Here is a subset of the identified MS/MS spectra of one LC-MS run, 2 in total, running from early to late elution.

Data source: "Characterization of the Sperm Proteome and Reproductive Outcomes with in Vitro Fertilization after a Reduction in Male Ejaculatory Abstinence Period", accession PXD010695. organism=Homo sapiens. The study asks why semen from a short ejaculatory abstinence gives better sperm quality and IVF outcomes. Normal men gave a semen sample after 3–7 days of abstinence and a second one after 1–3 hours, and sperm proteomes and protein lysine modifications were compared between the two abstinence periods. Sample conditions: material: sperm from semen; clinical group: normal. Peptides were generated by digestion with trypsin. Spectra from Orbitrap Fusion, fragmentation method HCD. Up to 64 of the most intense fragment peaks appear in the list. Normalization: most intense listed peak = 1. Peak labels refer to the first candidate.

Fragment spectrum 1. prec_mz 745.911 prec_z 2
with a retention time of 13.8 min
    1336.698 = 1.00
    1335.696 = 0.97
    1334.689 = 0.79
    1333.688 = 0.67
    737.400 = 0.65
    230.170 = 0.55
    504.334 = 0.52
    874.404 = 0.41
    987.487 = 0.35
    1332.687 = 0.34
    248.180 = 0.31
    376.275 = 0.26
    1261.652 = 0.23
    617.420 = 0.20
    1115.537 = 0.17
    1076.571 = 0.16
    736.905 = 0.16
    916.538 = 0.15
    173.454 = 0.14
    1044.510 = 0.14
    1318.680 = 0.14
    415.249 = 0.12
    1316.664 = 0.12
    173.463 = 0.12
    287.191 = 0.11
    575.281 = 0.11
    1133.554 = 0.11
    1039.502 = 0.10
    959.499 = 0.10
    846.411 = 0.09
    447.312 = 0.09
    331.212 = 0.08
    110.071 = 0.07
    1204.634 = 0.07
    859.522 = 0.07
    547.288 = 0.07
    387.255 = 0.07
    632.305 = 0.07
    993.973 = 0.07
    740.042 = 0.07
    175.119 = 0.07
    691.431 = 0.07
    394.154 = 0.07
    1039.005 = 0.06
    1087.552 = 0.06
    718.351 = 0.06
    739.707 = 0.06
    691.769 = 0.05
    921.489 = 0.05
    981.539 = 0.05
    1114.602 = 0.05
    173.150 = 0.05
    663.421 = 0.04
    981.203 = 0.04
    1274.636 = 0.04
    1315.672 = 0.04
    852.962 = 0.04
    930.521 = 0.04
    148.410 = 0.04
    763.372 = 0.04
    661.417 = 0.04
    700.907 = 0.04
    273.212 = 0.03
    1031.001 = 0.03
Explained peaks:
ion	m/z
prec-NH3^2	737.400
intact tag	230.170
y3	504.334
b6	874.404
b7	987.487
y1	376.275
y4	617.420
b9	1115.537
y8	1076.571
prec-H2O^2	736.905
y7	916.538
b8	1044.510
b2	415.249
b1	287.191
b3	575.281
a6	846.411
y2	447.312
y9	1204.634
y6	859.522
a3	547.288
a2	387.255
b4	632.305
a9	1087.552
Peptide candidates: {"[TMT6plex]-GQC[Carbamidomethyl]GNQIGAK[TMT6plex]": "99%"}
PTMs: a TMT 6/10/11-plex tag on the N-terminus, carbamidomethylation on C3 and a TMT 6/10/11-plex tag on K10
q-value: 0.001
Neutral mass: 1489.807 Da
Peptide ends: one end was not made by the enzyme

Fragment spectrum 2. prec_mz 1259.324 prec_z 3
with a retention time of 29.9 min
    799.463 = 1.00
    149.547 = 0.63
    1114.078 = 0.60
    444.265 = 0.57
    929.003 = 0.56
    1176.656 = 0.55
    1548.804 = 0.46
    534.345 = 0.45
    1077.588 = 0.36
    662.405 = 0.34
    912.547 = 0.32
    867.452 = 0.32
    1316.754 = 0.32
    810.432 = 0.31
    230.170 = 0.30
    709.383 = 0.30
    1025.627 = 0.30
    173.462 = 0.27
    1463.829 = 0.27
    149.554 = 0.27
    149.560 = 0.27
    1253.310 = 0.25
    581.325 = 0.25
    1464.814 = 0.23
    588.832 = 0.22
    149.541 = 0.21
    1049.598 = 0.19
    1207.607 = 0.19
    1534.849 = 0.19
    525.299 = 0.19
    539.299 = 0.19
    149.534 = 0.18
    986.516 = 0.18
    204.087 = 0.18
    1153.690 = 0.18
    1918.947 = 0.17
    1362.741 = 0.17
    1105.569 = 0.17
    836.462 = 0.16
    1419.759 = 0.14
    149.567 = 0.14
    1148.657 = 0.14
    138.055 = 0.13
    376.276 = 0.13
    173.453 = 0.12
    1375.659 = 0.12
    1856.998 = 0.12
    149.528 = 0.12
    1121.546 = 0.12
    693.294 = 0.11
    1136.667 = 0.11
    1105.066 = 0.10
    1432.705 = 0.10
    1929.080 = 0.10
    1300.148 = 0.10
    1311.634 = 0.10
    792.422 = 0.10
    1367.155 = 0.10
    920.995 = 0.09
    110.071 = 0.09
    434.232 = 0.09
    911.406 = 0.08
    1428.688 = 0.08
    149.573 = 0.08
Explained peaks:
ion	m/z
y5	799.463
y18^2	1114.078
b2	444.265
y14^2	929.003
b9	1176.656
b12	1548.804
y3	534.345
b8	1077.588
y4	662.405
y6	912.547
b6	867.452
y9	1316.754
b5	810.432
intact tag	230.170
b4	709.383
y7	1025.627
y10	1463.829
prec-NH3^3	1253.310
b3	581.325
b9^2	588.832
a8	1049.598
y11	1534.849
b8^2	539.299
y15^2	986.516
y8	1153.690
b16	1918.947
b10	1362.741
y18-NH3^2	1105.569
y12^2	836.462
b11	1419.759
a9	1148.657
y1	376.276
b23^2	1375.659
y14	1856.998
y8-NH3	1136.667
y18-H2O^2	1105.066
y21^2	1300.148
b22^2	1311.634
b5-H2O	792.422
b23-NH3^2	1367.155
imm(H)	110.071
b6^2	434.232
Peptide candidates: {"[TMT6plex]-VDHQTGPIVWGEPGTN[Deamidated]GQHAFYQLIHQGTK[TMT6plex] at M+1": "90%"}
PTMs: a TMT 6/10/11-plex tag on the N-terminus, deamidation on N16 and a TMT 6/10/11-plex tag on K30
Neutral mass: 3774.950 Da (M+1 peak)